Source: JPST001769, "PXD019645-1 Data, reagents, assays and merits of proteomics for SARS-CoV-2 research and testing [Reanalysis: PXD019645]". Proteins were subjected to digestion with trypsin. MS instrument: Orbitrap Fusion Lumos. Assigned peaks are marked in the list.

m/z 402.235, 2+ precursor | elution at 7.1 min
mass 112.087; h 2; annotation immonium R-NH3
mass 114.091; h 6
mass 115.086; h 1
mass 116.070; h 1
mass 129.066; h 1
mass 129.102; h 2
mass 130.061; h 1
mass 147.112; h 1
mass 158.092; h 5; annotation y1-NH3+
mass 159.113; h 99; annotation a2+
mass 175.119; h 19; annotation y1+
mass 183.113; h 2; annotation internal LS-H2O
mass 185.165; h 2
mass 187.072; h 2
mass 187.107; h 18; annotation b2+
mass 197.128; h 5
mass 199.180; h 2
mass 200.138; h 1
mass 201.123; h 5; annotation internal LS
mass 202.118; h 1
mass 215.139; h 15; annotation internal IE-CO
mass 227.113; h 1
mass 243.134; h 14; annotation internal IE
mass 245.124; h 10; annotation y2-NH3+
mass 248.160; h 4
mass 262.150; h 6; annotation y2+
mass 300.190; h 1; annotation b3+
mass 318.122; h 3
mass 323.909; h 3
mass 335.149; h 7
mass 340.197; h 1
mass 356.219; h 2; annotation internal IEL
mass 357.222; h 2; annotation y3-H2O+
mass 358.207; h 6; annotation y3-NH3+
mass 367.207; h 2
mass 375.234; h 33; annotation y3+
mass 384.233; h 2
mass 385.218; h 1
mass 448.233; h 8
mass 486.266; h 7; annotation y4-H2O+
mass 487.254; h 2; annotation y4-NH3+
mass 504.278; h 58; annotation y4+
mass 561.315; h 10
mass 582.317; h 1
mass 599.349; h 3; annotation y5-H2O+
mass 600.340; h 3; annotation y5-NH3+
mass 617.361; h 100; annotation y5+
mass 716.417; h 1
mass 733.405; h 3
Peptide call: SVIELSR
Probability: 55%
Also possible: SVIEISR 35%; SVLELSR 10%
Observed mass: 802.455 Da